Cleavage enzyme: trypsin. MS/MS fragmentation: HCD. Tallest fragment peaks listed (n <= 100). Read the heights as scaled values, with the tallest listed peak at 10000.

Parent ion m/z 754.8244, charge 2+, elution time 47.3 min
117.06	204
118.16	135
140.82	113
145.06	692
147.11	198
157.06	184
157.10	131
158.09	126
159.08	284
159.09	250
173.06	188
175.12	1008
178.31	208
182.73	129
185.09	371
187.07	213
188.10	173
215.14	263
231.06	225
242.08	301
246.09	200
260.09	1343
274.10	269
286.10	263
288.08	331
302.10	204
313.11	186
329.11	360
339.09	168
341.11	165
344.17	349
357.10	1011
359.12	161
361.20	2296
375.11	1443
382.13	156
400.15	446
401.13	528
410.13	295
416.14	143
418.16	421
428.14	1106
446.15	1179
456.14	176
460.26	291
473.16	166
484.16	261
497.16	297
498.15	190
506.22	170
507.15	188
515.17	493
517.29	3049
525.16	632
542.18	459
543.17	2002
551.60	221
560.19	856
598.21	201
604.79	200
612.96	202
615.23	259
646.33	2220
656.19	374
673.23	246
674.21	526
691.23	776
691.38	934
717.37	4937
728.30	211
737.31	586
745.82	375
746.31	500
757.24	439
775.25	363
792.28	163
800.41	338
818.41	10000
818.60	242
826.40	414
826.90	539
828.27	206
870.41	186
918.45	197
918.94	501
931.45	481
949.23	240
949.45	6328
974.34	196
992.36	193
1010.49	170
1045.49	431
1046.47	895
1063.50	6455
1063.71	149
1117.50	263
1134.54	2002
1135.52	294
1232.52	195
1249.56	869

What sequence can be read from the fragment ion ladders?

A precursor at m/z 754.8244 with charge 2+ means a neutral mass of 1507.634 Da.

y ions: C-terminus first, starting mass water plus a proton (19.018):
y1 175.12: +156.10 = R
y2 361.20: +186.08 = W
y3 460.26: +99.06 = V
y4 517.29: +57.03 = G
y5 646.33: +129.04 = E
y6 717.37: +71.04 = A
y7 818.41: +101.04 = T
y8 949.45: +131.04 = M
y9 1063.50: +114.05 = N
y10 1134.54: +71.04 = A
y11 1249.56: +115.02 = D
End of the y ladder to MH+: 259.08 = possibly M + Q

b ladder from the N-terminus, baseline proton = 1.007:
b2 145.06: +144.05 = possibly G + S
b3 260.09: +115.03 = D
b4 375.11: +115.02 = D
b5 446.15: +71.04 = A
b6 560.19: +114.04 = N
b7 691.23: +131.04 = M
b8 792.28: +101.05 = T
b10 992.36: +200.08 = possibly A + E

From these steps alone: [144.05 Da]DDANMTAEGVWR.

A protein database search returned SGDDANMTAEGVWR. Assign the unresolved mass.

SG weighs 144.053, for the gap of 144.05.
The peptide's calculated mass is 1507.636 Da.

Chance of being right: 99%
Fragment ions: 175.12 y1; 361.20 y2; 460.26 y3; 517.29 y4; 646.33 y5; 717.37 y6; 818.41 y7; 949.45 y8; 1063.50 y9; 1134.54 y10; 1249.56 y11; 145.06 b2; 260.09 b3; 375.11 b4; 446.15 b5; 560.19 b6; 691.23 b7; 792.28 b8; 992.36 b10; 158.09 y1-NH3; 344.17 y2-NH3; 800.41 y7-H2O; 931.45 y8-H2O; 1045.49 y9-H2O; 1046.47 y9-NH3; 1117.50 y10-NH3; 242.08 b3-H2O; 357.10 b4-H2O; 428.14 b5-H2O; 542.18 b6-H2O; 543.17 b6-NH3; 673.23 b7-H2O; 674.21 b7-NH3; 775.25 b8-NH3; 117.06 a2; 418.16 a5; 745.82 p-H2O 2+; 746.31 p-NH3 2+; 157.10 int(GV); 159.08 int(DA-CO); 173.06 int(GD); 187.07 int(DA); 231.06 int(DD); 246.09 int(NM); 288.08 int(GDD); 302.10 int(DDA); 359.12 int(GDDA); 416.14 int(DDAN); 159.09 imm W